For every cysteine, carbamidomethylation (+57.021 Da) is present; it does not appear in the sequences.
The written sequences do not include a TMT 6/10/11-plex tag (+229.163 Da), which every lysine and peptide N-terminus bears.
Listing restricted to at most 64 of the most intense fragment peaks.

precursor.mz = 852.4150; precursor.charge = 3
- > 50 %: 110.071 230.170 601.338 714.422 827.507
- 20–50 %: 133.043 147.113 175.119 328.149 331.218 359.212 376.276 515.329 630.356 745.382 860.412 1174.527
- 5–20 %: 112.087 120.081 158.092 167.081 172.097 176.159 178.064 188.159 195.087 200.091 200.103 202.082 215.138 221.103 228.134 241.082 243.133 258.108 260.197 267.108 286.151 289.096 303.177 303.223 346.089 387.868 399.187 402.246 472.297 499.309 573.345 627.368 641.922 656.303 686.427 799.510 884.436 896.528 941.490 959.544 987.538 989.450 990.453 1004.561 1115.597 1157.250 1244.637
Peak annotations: y1 at 175.119, y2 at 303.177, y3 at 402.246, y4 at 515.329, y5 at 630.356, y6 at 745.382, y7 at 860.412, y8 at 989.450, y10 at 1174.527, y11 2+ at 656.303, b1 at 359.212, b2 at 472.297, b3 at 601.338, b4 at 714.422, b5 at 827.507, b6 at 987.538, b7 at 1115.597, b8 at 1244.637, y1-NH3 at 158.092, y2-NH3 at 286.151, a1 at 331.218, a3 at 573.345, a4 at 686.427, a5 at 799.510, a6 at 959.544, internal HG at 195.087, internal IE-CO at 215.138, internal VQ at 228.134, internal IE at 243.133, internal QE at 258.108, internal EH at 267.108, internal CQ at 289.096, internal N[Deamidated]DD at 346.089, imm. H at 110.071, imm. R-NH3 at 112.087, imm. C(cam) at 133.043, cleaved tag at 230.170, y8 iso1 at 990.453
Best hit: EIELLCQEHGQEN[Deamidated]DDLVQR
Chance of being right: 0.99
Modified residues: deamidation on N13
Elemental formula: C103[13C]4H172N29[15N]O40S
Mass error: +2.3 ppm
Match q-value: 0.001
Source protein: Microtubule-associated protein RP/EB family member 2 (MAPRE2, Q15555)
Location: 274-292
Taxon: Homo sapiens
Neutral mass: 2554.223 Da
Order not shown by the fragments: G10-Q11

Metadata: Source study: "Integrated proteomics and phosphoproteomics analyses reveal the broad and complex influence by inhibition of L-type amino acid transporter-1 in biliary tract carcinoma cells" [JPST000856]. Sample organism: Homo sapiens. Peptides were produced with trypsin as the protease. The mass spectrometer was Q Exactive.